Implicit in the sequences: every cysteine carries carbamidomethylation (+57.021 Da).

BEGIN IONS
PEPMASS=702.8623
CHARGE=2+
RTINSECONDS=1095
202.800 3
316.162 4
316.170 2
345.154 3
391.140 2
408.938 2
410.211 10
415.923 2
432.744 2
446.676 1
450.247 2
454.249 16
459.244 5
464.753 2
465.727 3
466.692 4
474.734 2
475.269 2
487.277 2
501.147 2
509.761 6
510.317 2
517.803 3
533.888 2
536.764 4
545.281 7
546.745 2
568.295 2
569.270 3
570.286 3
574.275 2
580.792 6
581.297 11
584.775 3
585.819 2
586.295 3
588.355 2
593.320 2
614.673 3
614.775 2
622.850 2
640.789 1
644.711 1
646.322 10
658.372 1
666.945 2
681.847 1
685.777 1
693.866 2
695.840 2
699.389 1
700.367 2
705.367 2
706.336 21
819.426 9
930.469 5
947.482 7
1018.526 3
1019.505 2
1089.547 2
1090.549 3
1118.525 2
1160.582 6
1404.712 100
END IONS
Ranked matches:
#1 LMAAAQIHDHAAR (confidence 99%)
Modified residues: none; Elemental formula: C59H97N21O17S; Bonds covered: 9 of 12; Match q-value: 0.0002; Taxon: Caulobacter vibrioides; Neutral mass: 1403.710 Da; Peptide ends: one end was not made by the enzyme; Residues the ladder does not order: H10-R13
Explained peaks:
316.17: b3
345.15: y6-NH3 2+
410.21: y7 2+
450.25: AQIH internal
454.25: y4
465.73: y8-NH3 2+
509.76: y9 2+
536.76: y10-NH3 2+
545.28: y10 2+
568.30: b6-H2O
569.27: y5
580.79: y11 2+
586.30: b6
646.32: y12 2+
693.87: p-H2O 2+
699.39: b7
706.34: y6
819.43: y7
930.47: y8-NH3
947.48: y8
1018.53: y9
1089.55: y10
1090.55: y10 iso1
1160.58: y11
1404.71: p

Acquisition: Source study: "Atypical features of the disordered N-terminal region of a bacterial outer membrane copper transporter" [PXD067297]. Sample: Caulobacter vibrioides NA1000. Sample details: strain: NA1000; medium: PYE. Protease: trypsin. The data come from timsTOF Pro.